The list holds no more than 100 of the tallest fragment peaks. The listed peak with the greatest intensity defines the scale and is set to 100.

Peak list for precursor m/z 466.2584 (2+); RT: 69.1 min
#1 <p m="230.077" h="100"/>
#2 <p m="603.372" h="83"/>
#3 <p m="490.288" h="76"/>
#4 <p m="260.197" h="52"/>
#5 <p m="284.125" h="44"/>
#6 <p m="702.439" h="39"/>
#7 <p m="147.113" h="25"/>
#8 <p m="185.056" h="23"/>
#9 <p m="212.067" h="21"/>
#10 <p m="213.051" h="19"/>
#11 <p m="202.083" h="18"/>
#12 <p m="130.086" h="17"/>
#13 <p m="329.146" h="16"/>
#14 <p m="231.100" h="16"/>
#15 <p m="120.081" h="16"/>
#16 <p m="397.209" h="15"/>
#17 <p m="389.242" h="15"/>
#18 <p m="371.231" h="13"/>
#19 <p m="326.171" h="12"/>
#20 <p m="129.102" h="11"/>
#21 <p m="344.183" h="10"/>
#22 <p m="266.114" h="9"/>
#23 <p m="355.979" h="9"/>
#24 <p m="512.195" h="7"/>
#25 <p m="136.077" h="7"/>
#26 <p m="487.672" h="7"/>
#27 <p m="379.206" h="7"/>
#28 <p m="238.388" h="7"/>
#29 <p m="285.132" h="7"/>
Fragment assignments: b2 = 230.077; y5 = 603.372; y4 = 490.288; y2 = 260.197; y6 = 702.439; y1 = 147.113; b2-18 = 212.067; b2-17 = 213.051; a2 = 202.083; y1-17 = 130.086; b3 = 329.146; TE internal = 231.100; y3 = 389.242; y3-18 = 371.231; LTE-18 internal = 326.171; y1-18 = 129.102; LTE internal = 344.183
Rank 1: DNVLTELK
Reliability: secure, 99%
Formula: C40H70N10O15
Calculated mass: 930.5022 Da
Bond coverage: 6 of 7
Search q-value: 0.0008
Protein match: Lamin-1 (A0A125S9M4)
Protein's organism: Hypsibius exemplaris
Order taken from the database: D1-N2

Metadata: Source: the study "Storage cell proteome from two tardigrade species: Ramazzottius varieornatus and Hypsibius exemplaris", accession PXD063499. The study covers Ramazzottius varieornatus and Hypsibius exemplaris. Sample details: material: storage cells; treatment: starved 48 h. Digestion enzyme: trypsin. The spectra come from Orbitrap Exploris 480, and fragmentation was by HCD.